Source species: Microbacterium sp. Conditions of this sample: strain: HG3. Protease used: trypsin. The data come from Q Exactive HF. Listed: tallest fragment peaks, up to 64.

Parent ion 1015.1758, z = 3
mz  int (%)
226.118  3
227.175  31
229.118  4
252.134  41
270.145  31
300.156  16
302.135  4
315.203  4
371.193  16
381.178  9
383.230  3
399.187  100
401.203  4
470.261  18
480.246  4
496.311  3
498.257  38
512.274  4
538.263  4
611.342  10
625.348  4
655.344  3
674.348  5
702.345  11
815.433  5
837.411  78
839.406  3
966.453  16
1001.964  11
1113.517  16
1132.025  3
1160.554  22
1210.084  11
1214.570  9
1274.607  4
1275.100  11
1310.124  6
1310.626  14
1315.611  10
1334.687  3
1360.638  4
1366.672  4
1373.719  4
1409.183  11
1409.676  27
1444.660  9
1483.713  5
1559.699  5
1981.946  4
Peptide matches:
1) LLPTAEVGFLGMVRDETTFEPTTYAER - 0.99
Chemical formula: C136H211N33O44S | Mass error: +1.6 ppm | Share of listed intensity explained: 81% | Bonds covered: 15 of 26 | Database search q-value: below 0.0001 | Protein match: Uracil phosphoribosyltransferase (upp, A0ACD4B8R1) | Residues: 90-116 | Measured neutral mass: 3042.506 Da
Labelled peaks:
538.263,y4+
837.411,y7+ +PTT
966.453,y8+ +E
1113.517,y9+ +F
1214.570,y10+ +T
1315.611,y11+ +T
1444.660,y12+ +E
1559.699,y13+ +D
1001.964,y17++
1160.554,y20++ +GFL
1210.084,y21++ +V
1274.607,y22++ +E
1310.124,y23++ +A
1360.638,y24++ +T
1409.183,y25++ +P
227.175,b2+ +LL
496.311,b5+ +PTA
252.134,internal-PTA-H2O
270.145,internal-PTA
300.156,internal-AEV
302.135,internal-TAE
383.230,internal-LPTA
399.187,internal-PTAE
401.203,internal-TAEV
498.257,internal-PTAEV
1275.100,y22++ isotope
1310.626,y23++ isotope
1409.676,y25++ isotope